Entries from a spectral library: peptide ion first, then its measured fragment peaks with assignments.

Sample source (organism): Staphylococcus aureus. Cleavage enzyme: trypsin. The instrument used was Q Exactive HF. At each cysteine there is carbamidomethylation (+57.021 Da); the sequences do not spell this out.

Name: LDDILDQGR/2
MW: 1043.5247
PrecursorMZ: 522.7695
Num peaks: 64
84.045 2 imm Q-NH3
84.081 2
86.097 100 imm L/I
101.071 3 imm Q
110.072 4
112.087 3 imm R-NH3
115.087 2
120.081 2
129.102 2
133.061 1
147.113 2
155.082 2
157.134 6
158.092 5 y1-NH3
159.077 2
173.129 4
175.119 13 y1
183.113 24
199.181 4 internal-IL-CO
201.124 34 a2
209.129 1
214.276 2
215.114 3 y2-NH3
227.175 2 internal-IL
229.118 22 b2
231.061 3 internal-DD
232.141 4 y2
244.093 3 internal-DQ
254.150 10
272.161 4
298.140 2
301.178 2
303.178 2
316.150 2 a3
325.161 3
326.145 2
342.184 3
343.173 5 y3-NH3
344.145 34 b3
360.199 45 y3
411.224 3
429.235 3 a4
457.229 2 b4
458.199 3 y4-NH3
475.226 17 y4
503.292 2
504.295 2
571.284 3 y5-NH3
588.310 31 y5
590.291 2
600.346 4
601.350 6
641.348 1
657.367 4
658.370 10
659.373 10
701.394 11 y6
703.377 1
771.454 2
772.457 3
816.420 14 y7
843.493 3
930.524 2
931.447 7 y8
Posterior probability: 99%

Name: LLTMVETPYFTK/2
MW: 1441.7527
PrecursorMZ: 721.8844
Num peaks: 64
104.053 8 imm M
110.072 8
120.081 47 imm F
129.102 48 y1-H2O
130.086 16 y1-NH3
136.076 20 imm Y
147.113 31 y1
157.097 55
169.134 14
175.119 7
187.144 8 internal-LT-CO
197.129 13 internal-LT-H2O
199.108 8 internal-TP
199.181 100 a2
201.123 8 internal-VE-CO
203.121 12 internal-MV-CO
205.101 43 internal-TM-CO
213.087 5
215.085 5 internal-TM-H2O
215.139 17 internal-LT
227.103 7
227.176 60 b2
229.118 12 internal-VE
231.116 9 internal-MV
233.096 38 internal-TM
233.129 24 internal-PY-CO
235.108 13
240.098 5
243.134 7
248.161 24 y2
249.124 7 internal-FT
261.124 40 internal-PY
263.103 5
272.124 16
310.139 5
310.213 33 b3-H2O
328.169 9
328.223 33 b3
330.167 8 internal-VET
332.164 12 internal-TMV
341.146 7
343.234 22
362.172 8 internal-TPY
365.255 14
377.218 6 y3-H2O
380.195 5
395.229 40 y3
408.192 25 internal-PYF
461.207 6 internal-TMVE
491.230 10
501.303 6
509.240 19 internal-TPYF
558.293 9 y4
637.335 9 y5-H2O
655.345 86 y5
738.383 6 y6-H2O
756.393 28 y6
835.467 6
867.425 12 y7-H2O
885.436 24 y7
969.537 6
984.504 28 y8
1115.546 8 y9
1216.593 9 y10
Posterior probability: 99%

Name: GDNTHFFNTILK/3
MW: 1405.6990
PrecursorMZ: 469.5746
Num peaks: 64
101.071 20
104.053 15
110.072 59 imm H
120.081 100 imm F
127.050 91
129.102 55 y1-H2O
130.087 38 y1-NH3
132.081 8
136.076 25
143.118 5
145.061 21 a2
147.113 64 y1
157.134 26
159.092 7
171.149 6
173.056 13 b2
175.119 17
177.102 5
185.129 7
187.144 14 y3^2
188.103 5
195.088 6
197.129 6
199.181 15
206.100 14
211.145 5
215.139 9
215.525 11
216.098 8
226.119 11
235.108 9
239.114 7
242.186 7 y2-H2O
244.165 6
251.121 46
260.197 43 y2
261.156 13
262.118 5
263.103 8 b5^2
267.149 6
279.117 17
285.135 11
303.548 5
311.171 5
334.140 5
353.157 8 internal-NTH
361.245 10
362.153 6
373.281 9 y3
408.226 7
465.245 19
477.180 8
483.201 5
492.224 6
492.287 5
564.316 15
629.285 6
639.356 8
663.384 9
735.438 7 y6
754.377 6
755.384 6
825.419 7
882.510 7 y7
Posterior probability: 98%

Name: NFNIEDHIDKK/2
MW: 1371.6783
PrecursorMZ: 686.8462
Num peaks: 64
101.071 8
110.072 22 imm H
120.081 79 imm F
129.102 56 y1-H2O
130.065 20
130.086 22 y1-NH3
147.113 40 y1
175.087 19
183.149 13
185.165 13
200.139 39
204.134 11
211.144 10
213.123 45
213.160 22
217.097 31
228.134 61
230.150 13
234.124 100 a2
234.144 16
245.092 22 b2-NH3
246.181 16
251.150 9
253.093 12
262.119 70 b2
269.125 10
275.208 30 y2
305.182 11
327.203 84
341.182 44
347.229 17
359.135 12 b3-NH3
362.203 25
364.125 10 internal-EDH-H2O
366.177 20 internal-DHI
370.172 9
376.162 28 b3
382.136 19 internal-EDH
382.208 8
390.235 16 y3
412.292 15
413.295 25
440.287 16
441.290 28
454.266 11
459.221 9
474.311 14
476.246 13
481.204 11 internal-DHID
483.256 9
495.220 14 internal-IEDH
503.319 8 y4
555.289 9
556.273 9
573.299 48
592.236 11
609.258 11
610.246 11
640.378 23 y5
668.373 19
755.405 12 y6
884.448 19 y7
997.531 10 y8
1111.575 13 y9
Posterior probability: 99%